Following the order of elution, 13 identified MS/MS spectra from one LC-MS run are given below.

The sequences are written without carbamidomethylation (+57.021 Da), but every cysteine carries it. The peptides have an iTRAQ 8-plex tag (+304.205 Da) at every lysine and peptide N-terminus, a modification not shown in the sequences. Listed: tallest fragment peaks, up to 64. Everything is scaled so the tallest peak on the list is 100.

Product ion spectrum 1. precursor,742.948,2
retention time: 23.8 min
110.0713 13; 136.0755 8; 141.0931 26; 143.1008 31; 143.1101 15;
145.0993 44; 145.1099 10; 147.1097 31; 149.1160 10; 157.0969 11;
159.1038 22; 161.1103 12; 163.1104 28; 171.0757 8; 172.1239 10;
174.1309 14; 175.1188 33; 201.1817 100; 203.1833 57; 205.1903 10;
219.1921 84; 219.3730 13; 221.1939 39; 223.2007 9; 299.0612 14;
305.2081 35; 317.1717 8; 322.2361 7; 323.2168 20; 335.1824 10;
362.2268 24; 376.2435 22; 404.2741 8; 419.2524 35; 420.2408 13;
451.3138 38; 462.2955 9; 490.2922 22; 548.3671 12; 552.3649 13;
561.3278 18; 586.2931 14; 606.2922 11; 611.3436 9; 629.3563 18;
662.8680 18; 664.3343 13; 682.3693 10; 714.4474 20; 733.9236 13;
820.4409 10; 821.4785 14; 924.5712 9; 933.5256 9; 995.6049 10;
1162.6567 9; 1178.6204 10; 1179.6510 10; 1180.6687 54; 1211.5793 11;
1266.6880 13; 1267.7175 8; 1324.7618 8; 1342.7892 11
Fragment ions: 451.3138 is y1 +K | 552.3649 is y2 +T | 924.5712 is y6 | 995.6049 is y7 +A | 419.2524 is b1 +N | 490.2922 is b2 +A | 561.3278 is b3 +A | 820.4409 is b6 +GTT | 933.5256 is b7 +L | 462.2955 is a2
First choice: NAAGTTLTK (strong)

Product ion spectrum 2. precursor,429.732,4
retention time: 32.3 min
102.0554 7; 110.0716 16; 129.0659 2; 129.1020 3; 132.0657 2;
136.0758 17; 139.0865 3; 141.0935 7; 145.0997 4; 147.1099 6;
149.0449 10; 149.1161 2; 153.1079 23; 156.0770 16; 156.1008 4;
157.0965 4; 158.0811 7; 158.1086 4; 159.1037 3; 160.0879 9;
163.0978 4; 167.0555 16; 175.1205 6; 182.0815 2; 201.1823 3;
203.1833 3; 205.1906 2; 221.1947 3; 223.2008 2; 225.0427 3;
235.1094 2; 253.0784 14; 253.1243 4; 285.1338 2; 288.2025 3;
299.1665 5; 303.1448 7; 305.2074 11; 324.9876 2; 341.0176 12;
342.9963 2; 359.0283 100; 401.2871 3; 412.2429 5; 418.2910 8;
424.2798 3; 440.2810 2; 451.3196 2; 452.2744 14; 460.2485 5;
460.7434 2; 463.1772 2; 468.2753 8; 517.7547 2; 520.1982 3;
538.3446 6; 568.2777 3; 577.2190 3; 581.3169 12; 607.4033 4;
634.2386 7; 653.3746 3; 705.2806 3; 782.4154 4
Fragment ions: 175.1205 is y1 +R | 288.2025 is y2 +L | 401.2871 is y3 +L | 538.3446 is y4 +H | 653.3746 is y5 +D | 782.4154 is y6 +E | 517.7547 is y8^2 +DH | 568.2777 is y9^2 +T | 468.2753 is b1 +Y | 440.2810 is a1 | 102.0554 is E immonium | 110.0716 is H immonium | 136.0758 is Y immonium
First choice: YLTDHEDHLLR (very strong)

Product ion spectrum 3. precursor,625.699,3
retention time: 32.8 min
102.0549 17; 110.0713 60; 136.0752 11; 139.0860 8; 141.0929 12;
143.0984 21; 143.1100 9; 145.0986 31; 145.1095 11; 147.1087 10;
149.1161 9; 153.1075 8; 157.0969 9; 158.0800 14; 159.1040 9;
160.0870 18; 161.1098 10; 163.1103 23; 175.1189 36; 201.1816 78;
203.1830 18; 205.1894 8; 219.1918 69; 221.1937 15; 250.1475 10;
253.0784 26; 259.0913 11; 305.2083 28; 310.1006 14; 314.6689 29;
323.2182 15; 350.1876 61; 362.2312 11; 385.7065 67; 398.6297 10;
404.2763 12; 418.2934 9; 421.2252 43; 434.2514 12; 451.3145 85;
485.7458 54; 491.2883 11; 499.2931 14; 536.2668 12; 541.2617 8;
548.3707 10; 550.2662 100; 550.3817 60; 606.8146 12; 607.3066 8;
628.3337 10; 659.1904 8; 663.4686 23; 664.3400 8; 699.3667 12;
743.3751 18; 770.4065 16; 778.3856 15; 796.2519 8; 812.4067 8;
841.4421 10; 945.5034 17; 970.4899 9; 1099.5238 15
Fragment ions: 451.3145 is y1 +K | 550.3817 is y2 +V | 663.4686 is y3 +I | 362.2312 is b1 +G | 499.2931 is b2 +H | 250.1475 is b2^2 | 628.3337 is b3 +E | 314.6689 is b3^2 | 699.3667 is b4 +A | 350.1876 is b4^2 | 770.4065 is b5 +A | 385.7065 is b5^2 | 841.4421 is b6 +A | 421.2252 is b6^2 | 970.4899 is b7 +E | 485.7458 is b7^2 | 1099.5238 is b8 +E | 550.2662 is b8^2 | 606.8146 is b9^2 +L | 541.2617 is b8-H2O^2 | 259.0913 is internal EE | 102.0549 is E immonium | 110.0713 is H immonium | 305.2083 is whole tag
First choice: GHEAAAEELIVK (very strong)

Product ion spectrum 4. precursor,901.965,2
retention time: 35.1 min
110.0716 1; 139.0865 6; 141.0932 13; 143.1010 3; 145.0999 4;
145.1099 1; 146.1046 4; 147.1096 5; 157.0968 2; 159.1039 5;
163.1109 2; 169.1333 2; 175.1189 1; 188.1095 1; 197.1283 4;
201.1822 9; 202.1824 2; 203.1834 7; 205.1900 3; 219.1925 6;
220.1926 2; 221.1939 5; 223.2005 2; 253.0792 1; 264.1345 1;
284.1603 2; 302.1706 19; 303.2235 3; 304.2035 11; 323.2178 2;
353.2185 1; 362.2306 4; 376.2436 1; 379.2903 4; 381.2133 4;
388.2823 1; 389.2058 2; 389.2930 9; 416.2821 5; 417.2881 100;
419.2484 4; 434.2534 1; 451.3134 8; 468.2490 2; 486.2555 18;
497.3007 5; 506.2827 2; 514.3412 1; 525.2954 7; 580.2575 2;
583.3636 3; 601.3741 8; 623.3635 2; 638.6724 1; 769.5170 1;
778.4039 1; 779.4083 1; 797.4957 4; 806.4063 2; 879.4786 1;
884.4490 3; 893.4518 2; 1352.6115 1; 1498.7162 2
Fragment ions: 451.3134 is y1 +K | 623.3635 is y3 +GD | 419.2484 is b1 +N | 506.2827 is b2 +S | 806.4063 is b4 +WN | 1352.6115 is b9 | 778.4039 is a4 | 893.4518 is prec-NH3^2
First choice: NSWNTSWGDK (strong)

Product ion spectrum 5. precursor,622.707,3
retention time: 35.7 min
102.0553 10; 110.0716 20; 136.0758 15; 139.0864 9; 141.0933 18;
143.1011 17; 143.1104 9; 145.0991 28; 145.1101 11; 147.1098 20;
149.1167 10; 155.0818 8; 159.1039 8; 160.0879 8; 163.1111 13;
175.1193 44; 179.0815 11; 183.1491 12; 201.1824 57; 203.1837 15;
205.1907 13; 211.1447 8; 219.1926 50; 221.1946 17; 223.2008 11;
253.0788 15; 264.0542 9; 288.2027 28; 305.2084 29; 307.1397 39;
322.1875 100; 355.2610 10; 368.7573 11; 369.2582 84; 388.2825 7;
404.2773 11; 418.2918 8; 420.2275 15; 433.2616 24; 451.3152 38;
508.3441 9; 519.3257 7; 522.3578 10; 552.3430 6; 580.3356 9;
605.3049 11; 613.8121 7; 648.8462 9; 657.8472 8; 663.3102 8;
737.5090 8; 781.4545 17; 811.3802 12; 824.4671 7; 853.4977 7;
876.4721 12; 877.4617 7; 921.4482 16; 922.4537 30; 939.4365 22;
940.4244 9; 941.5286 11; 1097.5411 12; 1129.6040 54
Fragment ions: 175.1193 is y1 +R | 288.2027 is y2 +I | 605.3049 is y5 +GME | 876.4721 is y8 +SAI | 1129.6040 is y11 +PGV | 737.5090 is b1 +K | 369.2582 is b1^2 | 781.4545 is b10-NH3^2 | 102.0553 is E immonium
First choice: KPGVSAIGMEIR (strong)

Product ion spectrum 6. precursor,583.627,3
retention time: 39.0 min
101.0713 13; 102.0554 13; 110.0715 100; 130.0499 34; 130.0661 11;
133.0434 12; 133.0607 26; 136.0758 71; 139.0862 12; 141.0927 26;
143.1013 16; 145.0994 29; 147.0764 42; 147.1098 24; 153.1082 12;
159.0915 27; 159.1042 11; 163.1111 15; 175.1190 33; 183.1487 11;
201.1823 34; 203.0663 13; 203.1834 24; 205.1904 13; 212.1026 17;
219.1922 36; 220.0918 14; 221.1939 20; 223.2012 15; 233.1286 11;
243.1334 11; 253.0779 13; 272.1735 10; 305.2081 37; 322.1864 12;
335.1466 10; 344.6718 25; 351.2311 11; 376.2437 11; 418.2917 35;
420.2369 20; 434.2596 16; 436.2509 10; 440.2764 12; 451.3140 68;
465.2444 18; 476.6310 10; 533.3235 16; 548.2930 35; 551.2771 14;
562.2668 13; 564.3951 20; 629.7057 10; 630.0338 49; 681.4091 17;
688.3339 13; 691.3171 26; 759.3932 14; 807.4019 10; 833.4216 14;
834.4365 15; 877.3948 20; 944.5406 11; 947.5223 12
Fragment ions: 175.1190 is y1 +R | 335.1466 is y2 +C | 562.2668 is y4 +QV | 691.3171 is y5 +E | 877.3948 is y6 +W | 434.2596 is b1 +E | 548.2930 is b2 +N | 759.3932 is b4 +PN | 101.0713 is Q immonium | 102.0554 is E immonium | 133.0434 is C(cam) immonium | 159.0915 is W immonium
First choice: ENPNLWEQVCR (strong)

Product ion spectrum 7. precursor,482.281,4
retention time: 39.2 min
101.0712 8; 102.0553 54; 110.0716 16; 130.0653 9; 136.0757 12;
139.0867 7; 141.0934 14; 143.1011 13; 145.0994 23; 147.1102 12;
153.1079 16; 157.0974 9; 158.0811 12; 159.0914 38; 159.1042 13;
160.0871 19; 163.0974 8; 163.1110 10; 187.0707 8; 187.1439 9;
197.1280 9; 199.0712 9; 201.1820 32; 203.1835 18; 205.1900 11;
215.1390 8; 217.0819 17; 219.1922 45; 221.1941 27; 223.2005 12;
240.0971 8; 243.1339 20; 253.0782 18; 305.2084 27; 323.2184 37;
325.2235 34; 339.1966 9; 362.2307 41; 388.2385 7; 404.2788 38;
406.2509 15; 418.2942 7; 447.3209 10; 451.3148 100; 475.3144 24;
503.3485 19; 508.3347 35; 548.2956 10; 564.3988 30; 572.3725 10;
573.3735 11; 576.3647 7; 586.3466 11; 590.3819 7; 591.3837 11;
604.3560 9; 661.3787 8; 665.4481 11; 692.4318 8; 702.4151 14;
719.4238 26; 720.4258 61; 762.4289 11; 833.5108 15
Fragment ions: 451.3148 is y1 +K | 564.3988 is y2 +L | 665.4481 is y3 +T | 362.2307 is b1 +G | 475.3144 is b2 +L | 576.3647 is b3 +T | 762.4289 is b5 +GE | 447.3209 is a2 | 101.0712 is Q immonium | 102.0553 is E immonium | 305.2084 is whole tag
First choice: GLTGEEQLETLK (very strong)

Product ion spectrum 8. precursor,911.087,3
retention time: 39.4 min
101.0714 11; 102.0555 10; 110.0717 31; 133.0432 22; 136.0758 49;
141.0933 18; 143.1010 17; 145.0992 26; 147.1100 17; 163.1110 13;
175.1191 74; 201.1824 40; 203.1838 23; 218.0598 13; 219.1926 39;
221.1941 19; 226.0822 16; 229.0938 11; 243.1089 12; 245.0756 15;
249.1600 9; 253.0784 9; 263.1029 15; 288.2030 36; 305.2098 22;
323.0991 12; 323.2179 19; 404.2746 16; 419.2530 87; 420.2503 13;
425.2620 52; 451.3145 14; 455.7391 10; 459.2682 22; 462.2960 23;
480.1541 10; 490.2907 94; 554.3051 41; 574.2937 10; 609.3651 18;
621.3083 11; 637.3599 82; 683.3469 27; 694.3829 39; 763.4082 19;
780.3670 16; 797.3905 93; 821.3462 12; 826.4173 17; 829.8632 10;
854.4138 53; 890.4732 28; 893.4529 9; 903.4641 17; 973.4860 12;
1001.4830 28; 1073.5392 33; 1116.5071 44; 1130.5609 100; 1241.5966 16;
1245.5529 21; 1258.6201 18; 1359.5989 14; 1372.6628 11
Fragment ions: 175.1191 is y1 +R | 288.2030 is y2 +L | 425.2620 is y3 +H | 554.3051 is y4 +E | 683.3469 is y5 +E | 797.3905 is y6 +N | 455.7391 is y7^2 +I | 1073.5392 is y8 +Y | 1130.5609 is y9 +G | 1258.6201 is y10 +Q | 1372.6628 is y11 +N | 419.2530 is b1 +N | 490.2907 is b2 +A | 637.3599 is b3 +F | 694.3829 is b4 +G | 854.4138 is b5 +C | 1001.4830 is b6 +F | 1116.5071 is b7 +D | 1245.5529 is b8 +E | 1359.5989 is b9 +N | 780.3670 is y6-NH3 | 893.4529 is y7-NH3 | 1241.5966 is y10-NH3 | 462.2960 is a2 | 609.3651 is a3 | 826.4173 is a5 | 973.4860 is a6 | 218.0598 is internal GC | 229.0938 is internal NN | 243.1089 is internal NQ | 245.0756 is internal DE | 263.1029 is internal FD | 480.1541 is internal GCFD | 101.0714 is Q immonium | 102.0555 is E immonium | 110.0717 is H immonium | 133.0432 is C(cam) immonium | 136.0758 is Y immonium
First choice: NAFGCFDENNQGYINEEHLR (very strong)

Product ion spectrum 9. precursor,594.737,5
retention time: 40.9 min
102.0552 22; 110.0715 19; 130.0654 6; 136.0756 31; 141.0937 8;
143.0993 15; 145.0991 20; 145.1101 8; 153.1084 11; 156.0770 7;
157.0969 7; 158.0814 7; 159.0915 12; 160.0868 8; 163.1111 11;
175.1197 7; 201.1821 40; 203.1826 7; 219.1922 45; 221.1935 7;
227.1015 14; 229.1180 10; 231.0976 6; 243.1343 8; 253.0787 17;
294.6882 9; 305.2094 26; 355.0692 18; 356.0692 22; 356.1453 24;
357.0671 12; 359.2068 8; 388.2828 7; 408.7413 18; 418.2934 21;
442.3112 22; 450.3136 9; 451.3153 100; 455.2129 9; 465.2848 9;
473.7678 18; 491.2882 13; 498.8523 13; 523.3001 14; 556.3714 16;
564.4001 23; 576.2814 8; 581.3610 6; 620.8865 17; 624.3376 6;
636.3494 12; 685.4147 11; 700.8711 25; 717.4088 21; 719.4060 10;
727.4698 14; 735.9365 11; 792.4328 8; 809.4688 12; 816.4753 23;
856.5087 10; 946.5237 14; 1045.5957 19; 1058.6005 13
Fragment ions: 451.3153 is y1 +K | 442.3112 is y2^2 +K | 498.8523 is y3^2 +L | 556.3714 is y4^2 +D | 620.8865 is y5^2 +E | 685.4147 is y6^2 +E | 735.9365 is y7^2 +T | 418.2934 is b1 +L | 581.3610 is b2 +Y | 809.4688 is b4 +ID | 946.5237 is b5 +H | 473.7678 is b5^2 | 1045.5957 is b6 +V | 523.3001 is b6^2 | 636.3494 is b8^2 +PE | 700.8711 is b9^2 +E | 356.1453 is internal PEE | 455.2129 is internal VPEE | 102.0552 is E immonium | 110.0715 is H immonium | 136.0756 is Y immonium | 305.2094 is whole tag
First choice: LYIDHVPEEVTEEDLKK (very strong)

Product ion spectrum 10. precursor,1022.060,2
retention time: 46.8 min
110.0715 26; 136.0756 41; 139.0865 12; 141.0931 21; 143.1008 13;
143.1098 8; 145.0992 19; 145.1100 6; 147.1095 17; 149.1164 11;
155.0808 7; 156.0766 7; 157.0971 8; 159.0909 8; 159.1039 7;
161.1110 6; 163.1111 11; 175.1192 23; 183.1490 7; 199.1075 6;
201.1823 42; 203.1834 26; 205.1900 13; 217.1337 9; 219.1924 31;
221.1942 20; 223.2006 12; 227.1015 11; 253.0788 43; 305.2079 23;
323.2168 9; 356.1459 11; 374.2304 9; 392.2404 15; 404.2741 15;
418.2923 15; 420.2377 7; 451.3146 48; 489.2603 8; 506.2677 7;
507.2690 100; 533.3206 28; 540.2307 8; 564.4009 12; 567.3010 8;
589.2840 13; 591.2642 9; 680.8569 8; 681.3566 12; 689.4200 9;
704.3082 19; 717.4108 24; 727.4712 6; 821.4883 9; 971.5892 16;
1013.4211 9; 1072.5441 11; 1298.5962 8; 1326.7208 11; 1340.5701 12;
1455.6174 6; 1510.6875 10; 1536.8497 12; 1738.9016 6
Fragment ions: 451.3146 is y1 +K | 564.4009 is y2 +I | 727.4712 is y3 +Y | 971.5892 is y5 +PF | 1326.7208 is y8 +PEE | 1536.8497 is y10 +PL | 392.2404 is b1 +S | 507.2690 is b2 +D | 717.4108 is b4 +PL | 1072.5441 is b7 +PEE | 489.2603 is b2-H2O | 356.1459 is internal PEE | 136.0756 is Y immonium
First choice: SDPLPEEPFYIK (very strong)

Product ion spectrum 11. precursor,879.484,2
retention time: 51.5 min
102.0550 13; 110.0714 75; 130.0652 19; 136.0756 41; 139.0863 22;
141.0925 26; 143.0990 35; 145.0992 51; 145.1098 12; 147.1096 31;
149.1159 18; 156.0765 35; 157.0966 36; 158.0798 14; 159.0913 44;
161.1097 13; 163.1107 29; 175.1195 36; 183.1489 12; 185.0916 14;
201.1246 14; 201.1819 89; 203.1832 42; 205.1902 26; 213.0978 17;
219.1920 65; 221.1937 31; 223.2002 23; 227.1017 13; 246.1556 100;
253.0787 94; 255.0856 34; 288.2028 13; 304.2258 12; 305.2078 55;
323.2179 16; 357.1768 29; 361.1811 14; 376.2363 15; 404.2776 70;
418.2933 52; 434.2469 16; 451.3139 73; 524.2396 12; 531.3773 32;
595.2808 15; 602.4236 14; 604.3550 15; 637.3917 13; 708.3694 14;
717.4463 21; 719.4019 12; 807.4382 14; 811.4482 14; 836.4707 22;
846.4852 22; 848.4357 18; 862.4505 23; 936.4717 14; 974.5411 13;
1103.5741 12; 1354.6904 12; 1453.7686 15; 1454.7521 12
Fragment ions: 451.3139 is y1 +K | 637.3917 is y2 +W | 811.4482 is y4 +SS | 1354.6904 is y8 | 404.2776 is b1 +V | 719.4019 is b3 +WE | 848.4357 is b4 +E | 1103.5741 is b7-H2O | 102.0550 is E immonium | 159.0913 is W immonium | 305.2078 is whole tag
First choice: VWEEVSSWK (strong)

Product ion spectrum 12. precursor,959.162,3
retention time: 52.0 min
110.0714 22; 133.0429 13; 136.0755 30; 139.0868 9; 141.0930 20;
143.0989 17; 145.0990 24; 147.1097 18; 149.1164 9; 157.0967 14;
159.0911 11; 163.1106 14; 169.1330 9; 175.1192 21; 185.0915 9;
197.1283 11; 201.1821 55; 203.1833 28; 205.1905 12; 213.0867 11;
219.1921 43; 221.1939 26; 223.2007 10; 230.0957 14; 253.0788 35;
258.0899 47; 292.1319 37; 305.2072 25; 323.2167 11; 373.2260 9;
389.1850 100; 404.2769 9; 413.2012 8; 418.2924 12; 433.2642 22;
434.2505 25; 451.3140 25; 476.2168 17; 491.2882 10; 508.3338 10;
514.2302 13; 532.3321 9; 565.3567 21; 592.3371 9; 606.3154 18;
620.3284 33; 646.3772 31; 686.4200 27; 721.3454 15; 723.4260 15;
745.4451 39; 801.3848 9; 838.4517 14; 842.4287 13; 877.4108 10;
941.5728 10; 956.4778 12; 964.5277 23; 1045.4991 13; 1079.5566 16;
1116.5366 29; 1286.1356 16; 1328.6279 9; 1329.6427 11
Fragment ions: 175.1192 is y1 +R | 686.4200 is y6 | 964.5277 is y8 +FM | 1079.5566 is y9 +D | 491.2882 is b1 +W | 606.3154 is b2 +D | 721.3454 is b3 +D | 842.4287 is b9^2 | 956.4778 is b11^2 +ID | 159.0911 is W immonium
First choice: WDDTKGEENIDFMPTILSR (strong)

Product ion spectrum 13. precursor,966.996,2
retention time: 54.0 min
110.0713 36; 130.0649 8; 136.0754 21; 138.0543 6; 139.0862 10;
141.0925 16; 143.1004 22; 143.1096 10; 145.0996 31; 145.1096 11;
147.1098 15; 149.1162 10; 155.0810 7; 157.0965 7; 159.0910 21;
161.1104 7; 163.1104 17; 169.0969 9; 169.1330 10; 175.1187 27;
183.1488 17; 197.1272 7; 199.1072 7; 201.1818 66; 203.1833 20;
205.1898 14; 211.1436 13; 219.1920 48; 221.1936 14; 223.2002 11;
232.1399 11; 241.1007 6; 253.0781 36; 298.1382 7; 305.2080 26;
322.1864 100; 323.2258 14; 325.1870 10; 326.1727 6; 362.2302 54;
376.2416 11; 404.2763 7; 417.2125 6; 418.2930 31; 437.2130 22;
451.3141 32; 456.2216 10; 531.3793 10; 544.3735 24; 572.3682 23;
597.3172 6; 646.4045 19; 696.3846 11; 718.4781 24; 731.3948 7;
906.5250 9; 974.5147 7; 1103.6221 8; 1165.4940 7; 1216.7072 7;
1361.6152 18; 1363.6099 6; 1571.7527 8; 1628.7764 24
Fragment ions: 175.1187 is y1 +R | 322.1864 is y2 +F | 437.2130 is y3 +D | 1165.4940 is y9 | 1361.6152 is y11 +PV | 1571.7527 is y13 +PL | 362.2302 is b1 +G | 572.3682 is b3 +PL | 544.3735 is a3 | 417.2125 is internal PVGY | 136.0754 is Y immonium
First choice: GPLPVGYMVYDDFR (strong)

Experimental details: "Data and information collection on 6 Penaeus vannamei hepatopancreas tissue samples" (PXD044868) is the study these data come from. This one is from Penaeus vannamei. Experimental condition: material: hepatopancreas; treatment: white spot syndrome virus infection; time: 12 h post infection. The enzyme used for digestion was trypsin. Run on Q Exactive HF.